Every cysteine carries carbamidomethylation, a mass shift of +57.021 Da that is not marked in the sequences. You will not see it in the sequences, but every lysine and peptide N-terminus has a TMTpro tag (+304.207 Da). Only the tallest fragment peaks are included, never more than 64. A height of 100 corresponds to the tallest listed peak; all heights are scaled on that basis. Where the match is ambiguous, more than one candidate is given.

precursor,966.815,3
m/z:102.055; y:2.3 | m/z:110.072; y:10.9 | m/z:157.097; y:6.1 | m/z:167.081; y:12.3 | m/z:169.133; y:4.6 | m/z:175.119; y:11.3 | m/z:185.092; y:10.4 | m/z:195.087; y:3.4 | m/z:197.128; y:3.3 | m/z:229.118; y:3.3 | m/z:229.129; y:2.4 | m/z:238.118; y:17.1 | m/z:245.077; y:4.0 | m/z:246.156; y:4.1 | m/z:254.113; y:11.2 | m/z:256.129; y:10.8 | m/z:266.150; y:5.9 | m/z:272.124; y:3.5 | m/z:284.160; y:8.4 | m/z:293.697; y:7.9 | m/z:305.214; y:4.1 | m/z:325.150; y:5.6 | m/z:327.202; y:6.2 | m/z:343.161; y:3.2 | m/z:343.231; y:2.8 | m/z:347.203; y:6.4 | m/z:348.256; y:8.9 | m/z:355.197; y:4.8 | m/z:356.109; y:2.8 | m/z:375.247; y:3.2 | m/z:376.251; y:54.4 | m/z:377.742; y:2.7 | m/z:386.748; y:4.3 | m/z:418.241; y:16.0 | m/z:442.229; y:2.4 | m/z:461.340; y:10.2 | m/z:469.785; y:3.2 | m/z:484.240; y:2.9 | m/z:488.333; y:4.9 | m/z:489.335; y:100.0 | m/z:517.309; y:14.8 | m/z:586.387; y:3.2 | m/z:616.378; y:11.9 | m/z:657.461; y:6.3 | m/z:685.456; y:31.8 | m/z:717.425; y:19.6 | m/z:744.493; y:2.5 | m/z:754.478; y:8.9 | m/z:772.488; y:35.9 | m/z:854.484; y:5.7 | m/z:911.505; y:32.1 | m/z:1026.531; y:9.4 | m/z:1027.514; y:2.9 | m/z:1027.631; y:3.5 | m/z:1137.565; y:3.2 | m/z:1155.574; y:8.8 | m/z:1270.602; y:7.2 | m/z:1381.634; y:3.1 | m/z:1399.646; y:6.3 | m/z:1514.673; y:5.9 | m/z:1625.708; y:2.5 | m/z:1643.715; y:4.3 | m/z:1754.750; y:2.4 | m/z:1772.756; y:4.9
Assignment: AIPVSPSAVEEDEDEDGHTVVATAR (firm, 99%)
Modifications: only the fixed ones
Molecular formula: C116[13C]7H197N31[15N]2O47
Monoisotopic mass: 2897.4215 Da
Matched intensity: 92%
Bonds covered: 21 of 24
Protein's organism: Homo sapiens
Precursor neutral mass: 2897.423 Da
Order not shown by the fragments: P6-V9
Fragment matches: imm. E at 102.055 | imm. H at 110.072 | SP-CO internal at 157.097 | SP-H2O internal at 167.081 | PV-CO internal at 169.133 | y1 at 175.119 | SP internal at 185.092 | GH internal at 195.087 | PV internal at 197.128 | VE internal at 229.118 | y2-NH3 at 229.129 | PSA-H2O internal at 238.118 | ED internal at 245.077 | y2 at 246.156 | SPS-H2O internal at 254.113 | PSA internal at 256.129 | PVS-H2O internal at 266.150 | SPS internal at 272.124 | PVS internal at 284.160 | whole tag at 305.214 | SPSA internal at 343.161 | y3 at 347.203 | a1 at 348.256 | PSAV internal at 355.197 | b1 at 376.251 | y4 at 418.241 | a2 at 461.340 | PSAVE internal at 484.240 | b2 at 489.335 | y5 at 517.309 | b3 at 586.387 | y6 at 616.378 | a4 at 657.461 | b4 at 685.456 | y7 at 717.425 | a5 at 744.493 | b5-H2O at 754.478 | b5 at 772.488 | y8 at 854.484 | y9 at 911.505 | y10 at 1026.531 | y11-H2O at 1137.565 | y11 at 1155.574 | y12 at 1270.602 | y13-H2O at 1381.634 | y13 at 1399.646 | y14 at 1514.673 | y15-H2O at 1625.708 | y15 at 1643.715 | y16-H2O at 1754.750 | y16 at 1772.756

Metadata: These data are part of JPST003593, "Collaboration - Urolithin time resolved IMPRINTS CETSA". Source organism: Homo sapiens. Sample details: strain: HEK293; material: cells; fraction: 2. The proteins were cleaved with trypsin. Spectra from Q Exactive, fragmentation method HCD.